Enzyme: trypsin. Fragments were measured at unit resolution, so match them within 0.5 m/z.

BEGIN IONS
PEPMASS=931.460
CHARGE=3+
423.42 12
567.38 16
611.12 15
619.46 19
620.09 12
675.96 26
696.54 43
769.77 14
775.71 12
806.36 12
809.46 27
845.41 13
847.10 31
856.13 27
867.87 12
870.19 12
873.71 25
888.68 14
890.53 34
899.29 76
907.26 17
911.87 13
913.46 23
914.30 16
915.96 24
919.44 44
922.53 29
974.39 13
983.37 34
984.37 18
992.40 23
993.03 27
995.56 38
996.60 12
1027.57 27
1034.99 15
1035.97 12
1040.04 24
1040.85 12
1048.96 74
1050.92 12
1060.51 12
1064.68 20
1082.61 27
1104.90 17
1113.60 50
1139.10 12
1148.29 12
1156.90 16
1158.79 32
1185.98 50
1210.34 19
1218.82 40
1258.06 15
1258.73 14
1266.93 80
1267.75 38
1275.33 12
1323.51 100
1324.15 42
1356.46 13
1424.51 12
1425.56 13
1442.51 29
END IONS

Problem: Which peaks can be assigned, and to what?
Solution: 423.42: y3 +YIK | 567.38: y5 +SG | 696.54: y6 +E | 809.46: y7 +I | 995.56: y8 +W | 1082.61: y9 +S | 619.46: b11²⁺ | 675.96: b12²⁺ +I | 856.13: b16²⁺ | 899.29: b17²⁺ +S | 992.40: b18²⁺ +W | 1048.96: b19²⁺ +I | 1113.60: b20²⁺ +E | 1185.98: b22²⁺ +SG | 1323.51: b24²⁺ +YI | 847.10: b16-H2O²⁺ | 890.53: b17-H2O²⁺ | 1040.04: b19-H2O²⁺ | 1148.29: b21-H2O²⁺ | 1266.93: b23²⁺ or y23-H2O²⁺ | 996.60: y8 isotope

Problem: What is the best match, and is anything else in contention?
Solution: NQIPTFHADNVISGDTSWIESGYIK
Posterior probability: 99%

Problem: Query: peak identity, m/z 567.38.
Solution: m/z 567.38: y5, the last 5 residues (SGYIK), charge 1+.

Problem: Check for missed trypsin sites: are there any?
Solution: None present.

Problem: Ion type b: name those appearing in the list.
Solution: b11, b12, b16, b17, b18, b19, b20, b22 and b24.